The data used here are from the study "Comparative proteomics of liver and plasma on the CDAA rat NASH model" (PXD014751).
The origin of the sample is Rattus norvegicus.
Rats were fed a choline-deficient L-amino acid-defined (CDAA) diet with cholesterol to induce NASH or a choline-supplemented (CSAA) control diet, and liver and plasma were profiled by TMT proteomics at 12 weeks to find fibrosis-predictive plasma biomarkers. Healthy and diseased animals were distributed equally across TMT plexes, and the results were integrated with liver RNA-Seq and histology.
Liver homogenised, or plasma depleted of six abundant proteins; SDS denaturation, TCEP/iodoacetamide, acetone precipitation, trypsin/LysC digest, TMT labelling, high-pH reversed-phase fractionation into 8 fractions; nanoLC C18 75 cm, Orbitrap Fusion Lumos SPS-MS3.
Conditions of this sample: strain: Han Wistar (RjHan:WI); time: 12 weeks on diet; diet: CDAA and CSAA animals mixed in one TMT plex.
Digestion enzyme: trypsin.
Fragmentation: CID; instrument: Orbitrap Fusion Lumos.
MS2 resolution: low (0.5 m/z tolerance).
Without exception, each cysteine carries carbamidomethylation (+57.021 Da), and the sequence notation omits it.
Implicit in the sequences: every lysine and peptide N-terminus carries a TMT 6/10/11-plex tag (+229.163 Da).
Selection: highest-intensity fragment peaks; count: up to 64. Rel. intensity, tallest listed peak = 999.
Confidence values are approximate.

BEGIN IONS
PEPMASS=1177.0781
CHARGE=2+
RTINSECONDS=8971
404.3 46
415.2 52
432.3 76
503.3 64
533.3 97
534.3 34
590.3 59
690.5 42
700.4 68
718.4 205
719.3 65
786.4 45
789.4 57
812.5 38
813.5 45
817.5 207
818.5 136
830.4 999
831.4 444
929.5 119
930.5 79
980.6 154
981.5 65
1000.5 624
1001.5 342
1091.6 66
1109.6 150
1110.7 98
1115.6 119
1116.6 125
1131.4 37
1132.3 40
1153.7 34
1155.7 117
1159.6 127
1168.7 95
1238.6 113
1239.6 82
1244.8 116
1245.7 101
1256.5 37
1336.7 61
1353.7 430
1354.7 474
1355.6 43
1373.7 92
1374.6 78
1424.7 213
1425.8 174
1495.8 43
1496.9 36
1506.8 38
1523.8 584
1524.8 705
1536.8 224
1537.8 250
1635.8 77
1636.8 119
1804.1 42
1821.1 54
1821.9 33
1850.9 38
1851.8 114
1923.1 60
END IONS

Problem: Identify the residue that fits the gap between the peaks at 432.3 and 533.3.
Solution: That is a gap of 101.0, so it matches threonine (T) (residue mass 101.0).

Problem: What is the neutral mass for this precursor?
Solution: 2352.142 Da, found by subtracting 1.00728 from the m/z and multiplying the difference by 2.

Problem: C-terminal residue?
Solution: R = arginine.

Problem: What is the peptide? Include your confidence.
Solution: SSVSQVYEEDAVPSITPCR
Confidence: confident
Not ruled out: -

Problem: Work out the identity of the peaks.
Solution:
* 830.4 = y7
* 1000.5 = y9
* 1523.8 = b12
* 831.4 = y7 isotope
* 1353.7 = b10
* 1001.5 = y9 isotope
* 1537.8 = y13 isotope
* 1536.8 = y13
* 1424.7 = b11
* 817.5 = b6
* 718.4 = b5
* 1425.8 = b11 isotope
* 980.6 = b7
* 1109.6 = b8
* 818.5 = b6 isotope
* 1115.6 = y10
* 929.5 = y8
* 1244.8 = y11
* 1238.6 = b9
* 1245.7 = y11 isotope
* 1110.7 = b8 isotope
* 533.3 = y4
* 1373.7 = y12
* 1239.6 = b9 isotope
* 930.5 = y8 isotope
* 1374.6 = y12 isotope
* 1635.8 = y14
* 432.3 = y3
* 700.4 = b5-H2O
* 1091.6 = b8-H2O
* 719.3 = b5 isotope
* 981.5 = b7 isotope
* 503.3 = b3
* 1336.7 = b10-NH3
* 590.3 = b4
* 789.4 = a6
* 1821.1 = b15
* 415.2 = y3-NH3
* 404.3 = b2
* 813.5 = y7-NH3
* 1495.8 = a12
* 690.5 = a5
* 1850.9 = y16
* 1506.8 = b12-NH3
* 812.5 = y7-H2O
* 534.3 = y4 isotope
* 1821.9 = b15 isotope